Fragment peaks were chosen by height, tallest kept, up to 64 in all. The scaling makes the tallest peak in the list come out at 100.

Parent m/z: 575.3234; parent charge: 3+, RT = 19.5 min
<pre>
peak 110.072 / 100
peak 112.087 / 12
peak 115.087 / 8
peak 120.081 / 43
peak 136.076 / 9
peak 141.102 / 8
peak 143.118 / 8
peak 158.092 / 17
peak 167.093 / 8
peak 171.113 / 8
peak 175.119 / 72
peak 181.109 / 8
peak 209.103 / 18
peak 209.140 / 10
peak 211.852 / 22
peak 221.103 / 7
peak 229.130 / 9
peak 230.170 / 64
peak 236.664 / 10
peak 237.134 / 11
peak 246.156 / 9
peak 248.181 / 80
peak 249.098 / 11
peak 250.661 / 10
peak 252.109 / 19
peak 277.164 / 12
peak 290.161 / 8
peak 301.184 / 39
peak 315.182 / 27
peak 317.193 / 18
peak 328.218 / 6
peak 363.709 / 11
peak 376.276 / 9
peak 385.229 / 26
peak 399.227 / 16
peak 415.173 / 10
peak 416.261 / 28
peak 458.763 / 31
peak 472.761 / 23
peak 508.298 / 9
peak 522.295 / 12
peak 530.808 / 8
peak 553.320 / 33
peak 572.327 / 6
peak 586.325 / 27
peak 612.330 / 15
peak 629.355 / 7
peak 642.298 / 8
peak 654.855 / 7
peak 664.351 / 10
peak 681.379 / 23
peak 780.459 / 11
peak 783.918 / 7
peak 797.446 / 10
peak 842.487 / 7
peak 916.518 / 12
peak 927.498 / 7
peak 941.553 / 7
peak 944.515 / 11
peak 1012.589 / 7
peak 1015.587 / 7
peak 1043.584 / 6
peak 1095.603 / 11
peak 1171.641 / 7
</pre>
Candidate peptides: {"(tmt)-RNEPAFVQHVAAR": 0.99}
Monoisotopic mass: 1722.9481 Da
Matched intensity: 63%
Bond coverage: 11 of 12
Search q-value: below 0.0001
Neutral mass: 1722.948 Da
Residues whose order the peaks leave open: R1-N2
Ion assignments: 110.072 = H immonium; 112.087 = R-NH3 immonium; 120.081 = F immonium; 143.118 = int. VA-CO; 158.092 = y1-NH3; 171.113 = int. VA; 175.119 = y1; 209.140 = int. HV-CO; 229.130 = y2-NH3; 230.170 = intact tag; 237.134 = int. HV; 246.156 = y2; 250.661 = b2++; 277.164 = y5++; 315.182 = b3++; 317.193 = y3; 363.709 = b4++; 399.227 = b5++; 416.261 = y4; 472.761 = b6++; 522.295 = b7++; 553.320 = y5; 586.325 = b8++; 612.330 = b3-NH3; 629.355 = b3; 654.855 = b9++; 664.351 = y6-NH3; 681.379 = y6; 797.446 = b5; 916.518 = a6; 944.515 = b6; 1015.587 = a7; 1043.584 = b7; 1095.603 = y10; 1171.641 = b8

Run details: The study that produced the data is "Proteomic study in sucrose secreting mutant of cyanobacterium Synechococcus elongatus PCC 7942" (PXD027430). Sample organism: Synechococcus elongatus PCC 7942 = FACHB-805. Experimental condition: strain: PCC 7942. Enzyme: trypsin. Recorded on Q Exactive HF.